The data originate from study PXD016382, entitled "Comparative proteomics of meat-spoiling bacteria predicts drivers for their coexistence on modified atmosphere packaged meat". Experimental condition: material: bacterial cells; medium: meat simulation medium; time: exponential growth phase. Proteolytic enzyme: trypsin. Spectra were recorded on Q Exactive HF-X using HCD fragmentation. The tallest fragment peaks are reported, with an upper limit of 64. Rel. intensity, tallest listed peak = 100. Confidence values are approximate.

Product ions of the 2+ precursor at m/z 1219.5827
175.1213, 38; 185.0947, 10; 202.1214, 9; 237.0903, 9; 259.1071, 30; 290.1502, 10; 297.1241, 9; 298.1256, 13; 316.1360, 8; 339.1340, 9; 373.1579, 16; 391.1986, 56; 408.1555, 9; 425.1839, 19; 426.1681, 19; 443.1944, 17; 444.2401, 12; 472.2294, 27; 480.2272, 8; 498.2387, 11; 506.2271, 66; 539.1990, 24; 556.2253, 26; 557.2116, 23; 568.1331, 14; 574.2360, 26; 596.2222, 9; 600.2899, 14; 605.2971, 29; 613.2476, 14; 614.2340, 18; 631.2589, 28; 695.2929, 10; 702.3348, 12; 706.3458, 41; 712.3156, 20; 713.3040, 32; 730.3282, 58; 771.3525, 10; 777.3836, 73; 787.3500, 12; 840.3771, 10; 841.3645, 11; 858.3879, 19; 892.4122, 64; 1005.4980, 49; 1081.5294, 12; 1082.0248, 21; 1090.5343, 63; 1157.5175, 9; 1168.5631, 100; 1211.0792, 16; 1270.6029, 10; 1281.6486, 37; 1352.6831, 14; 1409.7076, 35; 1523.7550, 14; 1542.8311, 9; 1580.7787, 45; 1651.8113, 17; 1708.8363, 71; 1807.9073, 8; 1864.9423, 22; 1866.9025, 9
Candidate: SGNPSMGVGAGNGAIYLDATVDTDR, 99%
Mods: none; Formula: C100H160N30O39S; Calculated monoisotopic mass: 2437.1180 Da; Intensity explained: 89%; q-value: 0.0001; Protein: Aldehyde-alcohol dehydrogenase (adhE, A0AB35G039); Location: 226-250; Protein's organism: Leuconostoc gelidum; Precursor neutral mass: 2437.151 Da; Stretches of unproven order: S1-N3, P4-S5
What each peak is: 175.1213: y1 +R, 290.1502: y2 +D, 391.1986: y3 +T, 506.2271: y4 +D, 605.2971: y5 +V, 706.3458: y6 +T, 777.3836: y7 +A, 892.4122: y8 +D, 1005.4980: y9 +L, 1168.5631: y10 +Y, 1281.6486: y11 +I, 1352.6831: y12 +A, 1409.7076: y13 +G, 1523.7550: y14 +N, 1580.7787: y15 +G, 1651.8113: y16 +A, 1708.8363: y17 +G, 1807.9073: y18 +V, 1864.9423: y19 +G, 1090.5343: y22(2+) +PSM, 259.1071: b3 +SGN, 443.1944: b5 +PS, 574.2360: b6 +M, 631.2589: b7 +G, 730.3282: b8 +V, 787.3500: b9 +G, 858.3879: b10 +A, 1157.5175: b14, 1270.6029: b15 +I, 1081.5294: y22-H2O(2+), 1082.0248: y22-NH3(2+), 339.1340: b4-NH3, 425.1839: b5-H2O, 426.1681: b5-NH3, 556.2253: b6-H2O, 557.2116: b6-NH3, 613.2476: b7-H2O, 614.2340: b7-NH3, 712.3156: b8-H2O, 713.3040: b8-NH3, 840.3771: b10-H2O, 841.3645: b10-NH3, 702.3348: a8, 1211.0792: p-NH3(2+), 185.0947: internal-PS, 298.1256: internal-PSM-H2O, 316.1360: internal-PSM, 373.1579: internal-PSMG, 472.2294: internal-PSMGV